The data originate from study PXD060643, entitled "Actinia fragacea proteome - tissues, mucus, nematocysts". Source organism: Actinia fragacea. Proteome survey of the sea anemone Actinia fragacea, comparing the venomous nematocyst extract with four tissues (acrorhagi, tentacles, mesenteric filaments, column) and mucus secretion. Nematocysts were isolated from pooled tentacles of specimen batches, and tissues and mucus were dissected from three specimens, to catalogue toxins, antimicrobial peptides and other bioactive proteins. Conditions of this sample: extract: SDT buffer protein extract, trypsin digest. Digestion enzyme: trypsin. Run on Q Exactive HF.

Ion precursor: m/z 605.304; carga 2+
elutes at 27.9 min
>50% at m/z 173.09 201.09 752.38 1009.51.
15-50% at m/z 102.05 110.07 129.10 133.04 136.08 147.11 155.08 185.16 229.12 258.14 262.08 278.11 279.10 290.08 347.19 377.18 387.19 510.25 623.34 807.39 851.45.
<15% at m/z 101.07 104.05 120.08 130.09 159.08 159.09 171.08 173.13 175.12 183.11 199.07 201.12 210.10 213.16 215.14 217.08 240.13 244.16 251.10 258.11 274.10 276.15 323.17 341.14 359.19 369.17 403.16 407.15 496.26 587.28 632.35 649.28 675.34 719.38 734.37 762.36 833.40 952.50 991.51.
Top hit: AEGTVELYAEK - 99%
Molecular formula: C53H84N12O20
Explained intensity: 58%
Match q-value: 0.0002
Measured neutral mass: 1208.593 Da
Peaks accounted for:
102.05,imm(E)
129.10,y1-18
130.09,y1-17
136.08,imm(Y)
147.11,y1
159.08,internal GT
173.09,a2
173.13,internal TV-28
183.11,internal TV-18
201.09,b2
201.12,internal TV
229.12,internal VE
258.11,b3
258.14,y2-18
276.15,y2
341.14,b4-18
347.19,y3
387.19,internal EGTV
496.26,y9-18(2+)
510.25,y4
623.34,y5
734.37,y6-18
752.38,y6
851.45,y7
952.50,y8
991.51,y9-18
1009.51,y9